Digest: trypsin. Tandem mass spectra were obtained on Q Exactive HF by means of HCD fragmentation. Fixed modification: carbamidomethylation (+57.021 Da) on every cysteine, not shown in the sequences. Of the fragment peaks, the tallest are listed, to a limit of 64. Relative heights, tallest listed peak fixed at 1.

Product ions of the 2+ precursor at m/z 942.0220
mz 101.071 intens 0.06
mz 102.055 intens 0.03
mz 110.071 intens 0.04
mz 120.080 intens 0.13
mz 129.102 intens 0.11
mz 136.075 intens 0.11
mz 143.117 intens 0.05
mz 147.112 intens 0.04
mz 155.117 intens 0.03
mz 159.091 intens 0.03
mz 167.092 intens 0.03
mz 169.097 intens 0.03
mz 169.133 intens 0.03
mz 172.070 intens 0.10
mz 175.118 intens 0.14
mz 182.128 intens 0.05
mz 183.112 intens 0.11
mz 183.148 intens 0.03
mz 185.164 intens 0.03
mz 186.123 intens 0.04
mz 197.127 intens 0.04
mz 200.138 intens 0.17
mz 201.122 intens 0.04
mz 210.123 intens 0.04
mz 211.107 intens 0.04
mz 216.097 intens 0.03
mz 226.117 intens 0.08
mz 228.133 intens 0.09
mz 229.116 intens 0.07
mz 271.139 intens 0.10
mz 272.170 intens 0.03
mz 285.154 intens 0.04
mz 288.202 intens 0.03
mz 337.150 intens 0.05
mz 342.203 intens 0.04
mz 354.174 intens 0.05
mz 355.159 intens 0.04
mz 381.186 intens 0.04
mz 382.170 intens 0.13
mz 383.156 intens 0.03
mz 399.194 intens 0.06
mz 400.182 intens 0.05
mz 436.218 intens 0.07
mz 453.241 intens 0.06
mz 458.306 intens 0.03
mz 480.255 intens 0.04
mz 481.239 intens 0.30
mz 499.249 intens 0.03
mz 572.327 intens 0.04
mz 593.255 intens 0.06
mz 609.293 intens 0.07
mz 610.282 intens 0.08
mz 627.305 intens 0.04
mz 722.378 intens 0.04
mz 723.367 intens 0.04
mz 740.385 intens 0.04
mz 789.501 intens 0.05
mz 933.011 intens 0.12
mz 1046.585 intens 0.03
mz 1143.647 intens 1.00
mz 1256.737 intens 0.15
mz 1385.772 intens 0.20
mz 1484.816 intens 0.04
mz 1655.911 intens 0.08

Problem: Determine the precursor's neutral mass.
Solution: It comes to 1882.029 Da, via (m/z − 1.00728) × 2.

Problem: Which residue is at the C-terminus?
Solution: R = arginine.

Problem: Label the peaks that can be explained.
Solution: y_10 (1143.647), b_5-NH3 (481.239), y_12 (1385.772), a_2 (200.138), y_11 (1256.737), y_1 (175.118), b_4-NH3 (382.170), imm. F (120.080), precursor-H2O++ (933.011), int(VGN) (271.139), int(GN) (172.070), b_2 (228.133), int(PQ) (226.117), b_6-NH3 (610.282), y_15 (1655.911), b_6-H2O (609.293), int(VE) (229.116), a_1 (101.071), b_4 (399.194), y_7 (789.501), int(PQE-H2O) (337.150), int(GNVE) (400.182), b_7-NH3 (723.367), int(VEI) (342.203), b_7-H2O (722.378), b_2-H2O (210.123), int(VE-CO) (201.122), int(PQE) (355.159), b_5-H2O (480.255), b_7 (740.385), b_4-H2O (381.186), y_10++ (572.327), b_3 (285.154), b_2-NH3 (211.107), b_6 (627.305), y_2 (288.202), imm. E (102.055), y_4 (458.306), y_9 (1046.585)

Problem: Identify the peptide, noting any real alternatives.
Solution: QVGNVEIPQEAFLAVLR (prob. 0.99)